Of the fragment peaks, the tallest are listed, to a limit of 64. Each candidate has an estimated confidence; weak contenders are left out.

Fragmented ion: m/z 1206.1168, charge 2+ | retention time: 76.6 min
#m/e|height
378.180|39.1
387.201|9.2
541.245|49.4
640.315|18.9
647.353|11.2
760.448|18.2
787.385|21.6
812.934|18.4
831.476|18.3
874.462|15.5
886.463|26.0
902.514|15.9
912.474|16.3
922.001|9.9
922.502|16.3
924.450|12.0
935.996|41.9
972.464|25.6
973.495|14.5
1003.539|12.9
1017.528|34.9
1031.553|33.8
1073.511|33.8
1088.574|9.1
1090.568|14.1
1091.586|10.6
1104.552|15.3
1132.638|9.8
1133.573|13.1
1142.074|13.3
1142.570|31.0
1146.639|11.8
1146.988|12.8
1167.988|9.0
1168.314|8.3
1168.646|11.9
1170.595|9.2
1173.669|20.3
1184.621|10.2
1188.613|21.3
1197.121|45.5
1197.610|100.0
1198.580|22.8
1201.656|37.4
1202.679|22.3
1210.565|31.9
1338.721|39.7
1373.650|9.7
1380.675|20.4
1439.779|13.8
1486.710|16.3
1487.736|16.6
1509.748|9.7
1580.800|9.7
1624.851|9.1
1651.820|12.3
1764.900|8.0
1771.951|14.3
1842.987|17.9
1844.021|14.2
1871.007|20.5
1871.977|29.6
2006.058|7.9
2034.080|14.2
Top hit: RTELFIAAEGIHTGQFVYC[Propionamide]GK [0.90]
Modified residues: propionamide on C19; Elemental formula: C109H167N29O31S; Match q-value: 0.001; From protein: Large ribosomal subunit protein uL2 (RPL8, P62917); Organism: Homo sapiens; Measured neutral mass: 2410.219 Da; Residues whose order the peaks leave open: R1-E3, L4-F5, G14-Q15, G20-K21
Fragment ions: precursor-NH3++ 1197.610, y4+ 541.245, precursor-H2O++ 1197.121, b17++ 935.996, b12+ 1338.721, y3+ 378.180, b11+ 1201.656, b18++ 1017.528, b9+ 1031.553, y9+ 1073.511, y10+ 1210.565, b16++ 886.463, y8+ 972.464, y6+ 787.385, b17+ 1871.007, y12+ 1380.675, a11+ 1173.669, y5+ 640.315, b15++ 812.934, b7+ 831.476, b6+ 760.448, a17+ 1842.987, b8+ 902.514, b19++ 1104.552, b13+ 1439.779, b5+ 647.353, b11-NH3+ 1184.621, b3+ 387.201, b15+ 1624.851, b10+ 1088.574, y16+ 1764.900

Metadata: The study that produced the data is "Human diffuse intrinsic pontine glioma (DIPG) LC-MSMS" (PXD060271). The biological source of the sample is Homo sapiens. Enzyme: trypsin. Peptides were fragmented with HCD and the spectra were recorded on Q Exactive HF.